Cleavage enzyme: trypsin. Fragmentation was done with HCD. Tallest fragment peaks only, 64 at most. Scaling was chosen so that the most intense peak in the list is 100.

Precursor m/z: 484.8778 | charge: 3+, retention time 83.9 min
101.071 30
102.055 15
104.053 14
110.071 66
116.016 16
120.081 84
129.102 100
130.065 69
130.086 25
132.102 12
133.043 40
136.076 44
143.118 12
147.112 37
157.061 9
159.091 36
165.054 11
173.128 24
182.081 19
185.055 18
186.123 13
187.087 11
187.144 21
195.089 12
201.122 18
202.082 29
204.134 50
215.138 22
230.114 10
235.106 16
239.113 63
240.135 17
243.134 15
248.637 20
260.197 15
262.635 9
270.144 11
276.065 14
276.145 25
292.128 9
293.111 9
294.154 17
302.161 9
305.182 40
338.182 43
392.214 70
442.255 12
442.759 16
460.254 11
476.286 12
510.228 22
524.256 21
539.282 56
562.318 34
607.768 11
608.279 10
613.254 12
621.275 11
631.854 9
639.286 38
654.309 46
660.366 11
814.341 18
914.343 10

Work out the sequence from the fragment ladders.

Converting the precursor at m/z 484.8778 (3+) to neutral mass gives 1451.612 Da.

y ladder, read from the C-terminal end, beginning with water plus a proton (19.018):
y1 147.112: +128.094 = K
y2 204.134: +57.022 = G
y3 305.182: +101.048 = T
y4 392.214: +87.032 = S
y5 539.282: +147.068 = F
y6 654.309: +115.027 = D
y7 814.341: +160.032 = C(+57.02)
End of the y ladder to MH+: 638.28 = an unassigned stretch

For the b series, read from the N-terminus and start from a proton (1.007):
b2 239.113: +238.106 = possibly H + T
b3 338.182: +99.069 = V
b4 524.256: +186.074 = W
b5 639.286: +115.030 = D
b7 914.343: +275.057 = possibly C(+57.02) + D

These steps get as far as [gap 238.106]VWDC(cam)DFSTGK, leaving the gaps open.

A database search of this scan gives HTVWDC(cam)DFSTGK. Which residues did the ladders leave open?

238.106 Da is HT, whose residues add up to 238.107.
The peptide's calculated mass is 1451.614 Da.

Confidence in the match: 99%
Annotated peaks: 110.071 H immonium, 120.081 F immonium, 129.102 y1-H2O, 130.086 y1-NH3, 133.043 C(cam) immonium, 147.112 y1, 159.091 W immonium, 173.128 int(TV-CO), 186.123 y2-H2O, 201.122 int(TV), 204.134 y2, 235.106 int(FS), 239.113 b2, 262.635 b4++, 270.144 y5++, 276.065 int(DC(cam)), 305.182 y3, 338.182 b3, 392.214 y4, 524.256 b4, 539.282 y5, 621.275 b5-H2O, 639.286 b5, 654.309 y6, 814.341 y7, 914.343 b7